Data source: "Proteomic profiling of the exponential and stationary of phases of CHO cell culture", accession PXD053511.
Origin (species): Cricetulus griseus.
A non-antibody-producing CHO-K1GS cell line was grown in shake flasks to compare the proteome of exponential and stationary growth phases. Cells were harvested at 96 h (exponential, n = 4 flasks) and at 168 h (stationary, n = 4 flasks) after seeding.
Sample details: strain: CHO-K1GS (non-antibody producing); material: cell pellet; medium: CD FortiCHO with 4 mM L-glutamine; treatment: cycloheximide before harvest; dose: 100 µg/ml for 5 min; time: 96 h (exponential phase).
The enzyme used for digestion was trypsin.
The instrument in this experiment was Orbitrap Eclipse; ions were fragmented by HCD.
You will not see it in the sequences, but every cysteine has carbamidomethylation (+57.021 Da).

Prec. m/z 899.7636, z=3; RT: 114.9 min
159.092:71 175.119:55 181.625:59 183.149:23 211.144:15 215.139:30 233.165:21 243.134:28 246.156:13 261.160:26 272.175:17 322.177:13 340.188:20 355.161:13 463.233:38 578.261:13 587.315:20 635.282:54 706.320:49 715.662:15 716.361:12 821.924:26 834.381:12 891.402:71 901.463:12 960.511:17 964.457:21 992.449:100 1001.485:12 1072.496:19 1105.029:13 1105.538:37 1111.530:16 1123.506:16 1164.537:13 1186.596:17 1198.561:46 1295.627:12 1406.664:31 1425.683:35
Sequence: ELPLPEQTFMGYWITGQAGN[Deamidated]GMQK
Match confidence: very high, 99%
Modifications: deamidation on N20
Monoisotopic mass: 2696.2615 Da
Precursor mass error: +2.8 ppm
Cleavages seen: 12 of 23
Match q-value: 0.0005
Observed mass: 2696.269 Da
Ion assignments:
| m/z | ion |
|---|---|
| 159.092 | imm. W |
| 183.149 | int(LP-CO) |
| 211.144 | int(LP) |
| 215.139 | a2 |
| 243.134 | b2 |
| 322.177 | b3-H2O |
| 340.188 | b3 |
| 355.161 | int(PEQ) |
| 463.233 | y4 |
| 578.261 | y5 |
| 635.282 | y6 |
| 706.320 | y7 |
| 834.381 | y8 |
| 891.402 | y9 |
| 992.449 | y10 |
| 1105.538 | y11 |
| 1186.596 | b10 |
| 1406.664 | b12 |